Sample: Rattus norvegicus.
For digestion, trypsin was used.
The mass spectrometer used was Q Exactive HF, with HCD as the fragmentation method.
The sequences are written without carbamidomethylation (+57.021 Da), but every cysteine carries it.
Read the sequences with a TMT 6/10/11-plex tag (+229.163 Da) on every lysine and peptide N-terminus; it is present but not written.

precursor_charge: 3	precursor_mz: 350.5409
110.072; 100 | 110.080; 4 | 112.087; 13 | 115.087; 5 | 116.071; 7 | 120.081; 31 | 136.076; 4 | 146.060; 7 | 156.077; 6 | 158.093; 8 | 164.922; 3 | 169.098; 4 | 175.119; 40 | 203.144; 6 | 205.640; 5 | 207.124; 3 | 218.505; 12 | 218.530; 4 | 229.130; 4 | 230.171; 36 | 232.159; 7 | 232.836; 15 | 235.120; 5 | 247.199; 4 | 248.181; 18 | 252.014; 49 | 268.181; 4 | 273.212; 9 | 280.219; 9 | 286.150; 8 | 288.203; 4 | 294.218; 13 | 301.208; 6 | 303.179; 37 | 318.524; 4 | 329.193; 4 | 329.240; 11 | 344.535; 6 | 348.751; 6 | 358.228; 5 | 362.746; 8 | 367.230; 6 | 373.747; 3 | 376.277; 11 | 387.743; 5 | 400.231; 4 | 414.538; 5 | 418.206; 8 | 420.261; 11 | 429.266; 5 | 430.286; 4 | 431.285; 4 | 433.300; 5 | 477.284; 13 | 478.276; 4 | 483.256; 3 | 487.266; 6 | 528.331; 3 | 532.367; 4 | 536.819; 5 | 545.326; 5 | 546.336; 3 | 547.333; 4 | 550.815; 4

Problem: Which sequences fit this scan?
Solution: VPHSPQR
Estimated probability: 95%

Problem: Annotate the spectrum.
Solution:
m/z 110.072: imm H
m/z 112.087: imm R-17
m/z 158.093: y1-17
m/z 175.119: y1
m/z 230.171: whole tag
m/z 286.150: y2-17
m/z 303.179: y2
m/z 329.240: b1
m/z 344.535: parent-18(3+)
m/z 400.231: y3
m/z 487.266: y4

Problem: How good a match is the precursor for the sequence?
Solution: We calculate m/z 350.5400, so the error is +2.7 ppm.

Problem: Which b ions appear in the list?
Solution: b1.

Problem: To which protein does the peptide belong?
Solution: 3-hydroxyanthranilate 3,4-dioxygenase (Haao, P46953), residues 89 to 95.